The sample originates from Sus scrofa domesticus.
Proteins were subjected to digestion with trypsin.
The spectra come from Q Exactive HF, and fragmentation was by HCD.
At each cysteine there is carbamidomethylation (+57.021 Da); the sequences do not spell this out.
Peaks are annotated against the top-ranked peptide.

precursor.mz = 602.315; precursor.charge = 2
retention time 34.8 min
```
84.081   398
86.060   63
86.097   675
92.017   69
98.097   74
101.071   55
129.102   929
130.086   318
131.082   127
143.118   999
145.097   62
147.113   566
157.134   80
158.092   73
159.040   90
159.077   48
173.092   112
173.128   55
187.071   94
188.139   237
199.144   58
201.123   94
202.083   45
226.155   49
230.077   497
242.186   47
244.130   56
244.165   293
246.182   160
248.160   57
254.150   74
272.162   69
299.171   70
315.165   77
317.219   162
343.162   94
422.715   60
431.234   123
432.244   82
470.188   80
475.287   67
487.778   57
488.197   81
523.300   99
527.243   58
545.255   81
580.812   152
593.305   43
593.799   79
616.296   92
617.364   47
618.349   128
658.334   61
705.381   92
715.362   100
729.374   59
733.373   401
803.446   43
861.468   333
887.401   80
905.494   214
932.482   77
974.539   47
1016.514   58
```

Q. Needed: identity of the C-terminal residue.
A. Lysine (K).

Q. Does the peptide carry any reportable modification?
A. Affirmative: carbamylation on the N-terminus.

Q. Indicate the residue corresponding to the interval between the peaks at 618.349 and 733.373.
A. Observed difference: 115.024. Matching residue: aspartate (D). Residue mass: 115.027.

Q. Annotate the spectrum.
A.
84.081: imm K-NH3
86.097: imm L/I
129.102: y1-H2O
130.086: y1-NH3
147.113: y1
159.040: b1
159.077: int. DA-CO
187.071: int. DA
202.083: a2
230.077: b2
242.186: int. LK
244.130: int. KD
246.182: y2
315.165: a3
317.219: y3
343.162: b3
431.234: y8^2
432.244: y4
487.778: y9^2
523.300: y10^2
593.305: parent-H2O^2
593.799: parent-NH3^2
618.349: y6
715.362: y7-H2O
733.373: y7
861.468: y8
887.401: b8
974.539: y9

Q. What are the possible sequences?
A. [Carbamyl]-DALKDSVDAVK [probable]

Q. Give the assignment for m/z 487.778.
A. Peak at m/z 487.778, assigned y9^2: the last 9 residues (LKDSVDAVK), charge 2+.